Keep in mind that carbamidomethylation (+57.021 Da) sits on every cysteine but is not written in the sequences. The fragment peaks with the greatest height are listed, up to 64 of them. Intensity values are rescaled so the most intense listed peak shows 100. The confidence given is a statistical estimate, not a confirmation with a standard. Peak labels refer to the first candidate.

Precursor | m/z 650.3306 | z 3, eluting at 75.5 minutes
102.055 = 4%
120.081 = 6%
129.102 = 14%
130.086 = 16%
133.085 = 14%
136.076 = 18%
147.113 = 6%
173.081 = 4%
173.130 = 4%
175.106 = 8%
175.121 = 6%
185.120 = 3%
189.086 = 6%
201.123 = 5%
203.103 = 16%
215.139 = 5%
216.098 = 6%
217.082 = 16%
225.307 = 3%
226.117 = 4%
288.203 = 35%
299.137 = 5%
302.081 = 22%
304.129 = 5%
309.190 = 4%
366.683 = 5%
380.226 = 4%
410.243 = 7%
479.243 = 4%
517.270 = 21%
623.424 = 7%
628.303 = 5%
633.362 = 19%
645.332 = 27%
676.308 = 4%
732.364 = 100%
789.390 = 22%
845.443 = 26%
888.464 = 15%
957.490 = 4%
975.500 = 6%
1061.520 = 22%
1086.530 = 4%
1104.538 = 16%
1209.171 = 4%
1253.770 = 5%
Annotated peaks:
732.364,y6
288.203,y2
645.332,y5
845.443,y7
789.390,b7
1061.520,y9
517.270,y4
203.103,b2
217.082,int TD
1104.538,b10
888.464,b8
175.106,a2
175.121,y1
189.086,int TD-28
216.098,int SQ
975.500,b9
366.683,y6^2+
201.123,int IS
628.303,y5-17
676.308,b6
1086.530,b10-18
102.055,immonium E
479.243,b9-18^2+
957.490,b9-18
173.130,int IS-28
Sequences that fit:
1. TTDTKEIVSEISQNDLR (99%)
Chemical formula: C80H137N23O33 | Theoretical neutral mass: 1947.9749 Da | Precursor error: -2.5 ppm | Bond coverage: 11 of 16 | Protein match: Chorismate synthase (aroC, A0A3Q8CWT3) | Precursor neutral mass: 1947.970 Da

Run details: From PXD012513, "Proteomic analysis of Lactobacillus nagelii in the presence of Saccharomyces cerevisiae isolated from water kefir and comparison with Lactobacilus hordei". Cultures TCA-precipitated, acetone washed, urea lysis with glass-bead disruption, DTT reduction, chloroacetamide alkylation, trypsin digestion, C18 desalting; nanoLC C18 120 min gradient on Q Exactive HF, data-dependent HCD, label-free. Sample details: organism: Liquorilactobacillus hordei; strain: TMW 1.1822; material: whole culture cells; treatment: none (single culture); time: 10 hour; medium: water kefir medium. Protease for the digest: trypsin. Instrument: Q Exactive HF (fragmentation by HCD).